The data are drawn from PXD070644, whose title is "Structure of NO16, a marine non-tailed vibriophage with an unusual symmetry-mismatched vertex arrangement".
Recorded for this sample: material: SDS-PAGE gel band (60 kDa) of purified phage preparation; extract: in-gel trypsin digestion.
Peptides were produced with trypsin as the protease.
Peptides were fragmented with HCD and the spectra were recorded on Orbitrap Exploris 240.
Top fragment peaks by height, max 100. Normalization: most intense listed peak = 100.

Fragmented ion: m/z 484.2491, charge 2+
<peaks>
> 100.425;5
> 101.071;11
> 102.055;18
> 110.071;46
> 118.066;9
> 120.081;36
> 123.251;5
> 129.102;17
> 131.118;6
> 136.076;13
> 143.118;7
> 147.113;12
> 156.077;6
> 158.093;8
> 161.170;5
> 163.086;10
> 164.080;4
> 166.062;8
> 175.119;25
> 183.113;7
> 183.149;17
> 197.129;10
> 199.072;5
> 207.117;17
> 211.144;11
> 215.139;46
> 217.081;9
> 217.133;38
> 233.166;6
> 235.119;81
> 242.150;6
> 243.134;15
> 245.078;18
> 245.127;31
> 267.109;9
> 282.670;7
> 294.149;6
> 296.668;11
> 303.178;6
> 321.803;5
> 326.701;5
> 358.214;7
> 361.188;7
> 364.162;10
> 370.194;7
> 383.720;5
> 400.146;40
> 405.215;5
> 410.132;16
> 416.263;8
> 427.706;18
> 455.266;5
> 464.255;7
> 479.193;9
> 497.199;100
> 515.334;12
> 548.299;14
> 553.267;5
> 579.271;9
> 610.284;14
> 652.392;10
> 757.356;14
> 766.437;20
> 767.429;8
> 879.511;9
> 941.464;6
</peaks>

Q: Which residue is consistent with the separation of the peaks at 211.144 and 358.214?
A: The observed gap, 147.070, agrees with the residue mass of phenylalanine (F), 147.068.

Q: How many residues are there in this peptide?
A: A total of 8 residues.

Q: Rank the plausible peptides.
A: LPFIPHED (99%)

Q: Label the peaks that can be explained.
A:
400.146	y3
497.199	y4
610.284	y5
757.356	y6
427.706	y7^2
211.144	b2
358.214	b3
245.078	y2-H2O
479.193	y4-H2O
183.149	a2
364.162	int. PHE
455.266	int. PFIP
102.055	Imm-E
110.071	Imm-H
120.081	Imm-F

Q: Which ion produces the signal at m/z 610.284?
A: m/z 610.284 represents y5, namely the last 5 residues (IPHED), charge 1+.